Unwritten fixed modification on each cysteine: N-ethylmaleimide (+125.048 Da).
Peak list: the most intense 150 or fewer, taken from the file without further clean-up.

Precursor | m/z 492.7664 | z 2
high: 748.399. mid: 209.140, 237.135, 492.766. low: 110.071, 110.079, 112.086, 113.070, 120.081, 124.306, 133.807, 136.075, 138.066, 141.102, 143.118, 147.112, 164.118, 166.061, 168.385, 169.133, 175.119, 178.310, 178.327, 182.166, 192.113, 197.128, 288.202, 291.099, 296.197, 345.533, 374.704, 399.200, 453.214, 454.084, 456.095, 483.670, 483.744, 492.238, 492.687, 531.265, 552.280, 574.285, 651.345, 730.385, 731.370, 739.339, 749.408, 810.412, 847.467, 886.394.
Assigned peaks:
m/z 110.071: imm. H
m/z 112.086: imm. R-NH3
m/z 136.075: imm. Y
m/z 169.133: internal VP-CO
m/z 175.119: y(1)
m/z 197.128: internal VP
m/z 209.140: a(2)
m/z 237.135: b(2)
m/z 296.197: internal VPV
m/z 374.704: y(6) 2+
m/z 453.214: y(3)
m/z 492.766: precursor 2+
m/z 552.280: y(4)
m/z 574.285: internal PVVYD
m/z 651.345: y(5)
m/z 730.385: y(6)-H2O
m/z 731.370: y(6)-NH3
m/z 748.399: y(6)
m/z 749.408: y(6) M+1
m/z 810.412: b(7)
m/z 847.467: y(7)
Ranking:
- HVPVVYDR 99%
Mods: none; Chemical formula: C45H69N13O12; Calculated mass: 983.5189 Da; Error: -0.6 ppm; Matched intensity: 91%; Cleavages seen: 6 of 7; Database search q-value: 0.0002; Neutral mass: 983.518 Da

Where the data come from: The study covers Yarrowia lipolytica and Rhodotorula toruloides. Sample details: strain: IFO0880; material: cells; method: label-free data-dependent acquisition, Orbitrap Fusion Lumos. Protease: trypsin. Fragmentation was done with HCD.